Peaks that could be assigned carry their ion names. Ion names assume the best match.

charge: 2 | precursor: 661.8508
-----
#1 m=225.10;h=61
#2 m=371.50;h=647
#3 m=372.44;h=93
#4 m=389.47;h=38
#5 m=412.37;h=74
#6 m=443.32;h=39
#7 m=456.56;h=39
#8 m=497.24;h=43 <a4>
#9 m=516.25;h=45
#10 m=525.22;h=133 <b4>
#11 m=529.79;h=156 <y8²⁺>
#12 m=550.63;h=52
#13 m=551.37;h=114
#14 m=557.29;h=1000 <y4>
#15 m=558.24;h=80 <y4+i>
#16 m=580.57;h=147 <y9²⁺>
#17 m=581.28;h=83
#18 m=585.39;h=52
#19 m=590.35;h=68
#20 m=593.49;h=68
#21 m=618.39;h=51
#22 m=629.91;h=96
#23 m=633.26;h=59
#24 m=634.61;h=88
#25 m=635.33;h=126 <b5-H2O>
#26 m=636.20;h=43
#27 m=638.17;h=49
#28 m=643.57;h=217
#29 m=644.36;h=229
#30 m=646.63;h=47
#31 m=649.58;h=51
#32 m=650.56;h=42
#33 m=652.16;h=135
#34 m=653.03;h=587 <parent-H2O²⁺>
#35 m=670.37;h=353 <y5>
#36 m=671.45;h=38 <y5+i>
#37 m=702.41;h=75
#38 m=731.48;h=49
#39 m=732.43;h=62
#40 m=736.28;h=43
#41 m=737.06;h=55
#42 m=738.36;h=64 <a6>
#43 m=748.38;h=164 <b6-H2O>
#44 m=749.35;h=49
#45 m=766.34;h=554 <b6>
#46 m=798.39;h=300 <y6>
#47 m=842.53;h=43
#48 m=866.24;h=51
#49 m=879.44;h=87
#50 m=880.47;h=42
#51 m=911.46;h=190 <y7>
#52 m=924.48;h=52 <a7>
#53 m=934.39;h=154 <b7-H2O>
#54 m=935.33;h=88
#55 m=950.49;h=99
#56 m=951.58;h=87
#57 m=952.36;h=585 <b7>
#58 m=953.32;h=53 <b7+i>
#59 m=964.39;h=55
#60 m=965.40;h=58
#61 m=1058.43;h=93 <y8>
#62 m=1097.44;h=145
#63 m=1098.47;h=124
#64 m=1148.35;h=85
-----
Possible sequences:
1) YTM(ox)LQIWPVR - near certain
Elemental formula: C62H95N15O15S; Precursor mass error: +1.3 ppm; Share of listed intensity explained: 56%; From protein: H(+)-transporting two-sector ATPase (BEMITA_LOCUS5274, A0A7S5HGG1)

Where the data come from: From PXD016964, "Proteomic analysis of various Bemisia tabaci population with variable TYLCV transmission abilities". The origin of the sample is Bemisia tabaci. Sample conditions: material: whole adult insects; medium: cotton seedlings. Protease used: trypsin. Measured on LTQ Orbitrap Velos. Fragment tolerance: 0.5 m/z.